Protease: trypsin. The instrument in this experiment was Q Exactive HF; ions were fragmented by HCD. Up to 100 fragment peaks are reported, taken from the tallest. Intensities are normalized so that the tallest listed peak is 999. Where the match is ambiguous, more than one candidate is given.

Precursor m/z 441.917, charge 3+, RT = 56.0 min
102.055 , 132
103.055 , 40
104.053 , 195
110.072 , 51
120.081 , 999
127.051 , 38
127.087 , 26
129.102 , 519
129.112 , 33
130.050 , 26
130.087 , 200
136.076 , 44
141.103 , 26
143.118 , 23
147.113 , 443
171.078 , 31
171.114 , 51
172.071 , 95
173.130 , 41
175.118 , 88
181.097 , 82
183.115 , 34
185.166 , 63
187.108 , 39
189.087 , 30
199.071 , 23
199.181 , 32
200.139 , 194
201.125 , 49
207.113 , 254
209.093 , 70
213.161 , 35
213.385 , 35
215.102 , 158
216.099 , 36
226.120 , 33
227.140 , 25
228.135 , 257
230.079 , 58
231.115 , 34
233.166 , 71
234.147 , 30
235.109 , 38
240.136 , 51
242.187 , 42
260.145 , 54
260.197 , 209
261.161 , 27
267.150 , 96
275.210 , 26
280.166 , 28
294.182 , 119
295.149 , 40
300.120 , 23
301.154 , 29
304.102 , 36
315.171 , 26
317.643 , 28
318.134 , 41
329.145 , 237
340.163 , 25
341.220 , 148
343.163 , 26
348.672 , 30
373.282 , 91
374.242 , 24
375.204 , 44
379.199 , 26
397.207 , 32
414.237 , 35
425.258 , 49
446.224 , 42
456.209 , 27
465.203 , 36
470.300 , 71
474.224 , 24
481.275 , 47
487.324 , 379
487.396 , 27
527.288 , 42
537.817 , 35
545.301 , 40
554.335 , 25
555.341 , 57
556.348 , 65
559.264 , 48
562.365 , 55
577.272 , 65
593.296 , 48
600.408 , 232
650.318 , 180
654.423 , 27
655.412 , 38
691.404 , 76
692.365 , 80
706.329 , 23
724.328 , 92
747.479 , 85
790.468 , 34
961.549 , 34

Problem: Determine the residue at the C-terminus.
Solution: That is lysine (K).

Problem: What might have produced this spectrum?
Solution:
1. MKTSEFLNLLK (confidence 0.99)

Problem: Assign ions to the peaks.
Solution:
147.113 → y1
260.197 → y2
373.282 → y3
487.324 → y4
600.408 → y5
747.479 → y6
374.242 → y6++
260.145 → b2
181.097 → b3++
724.328 → b6
129.102 → y1-H2O
130.087 → y1-NH3
242.187 → y2-H2O
470.300 → y4-NH3
706.329 → b6-H2O
341.220 → internal-LNL
375.204 → internal-FLN
446.224 → internal-KTSE
102.055 → immonium E
104.053 → immonium M
120.081 → immonium F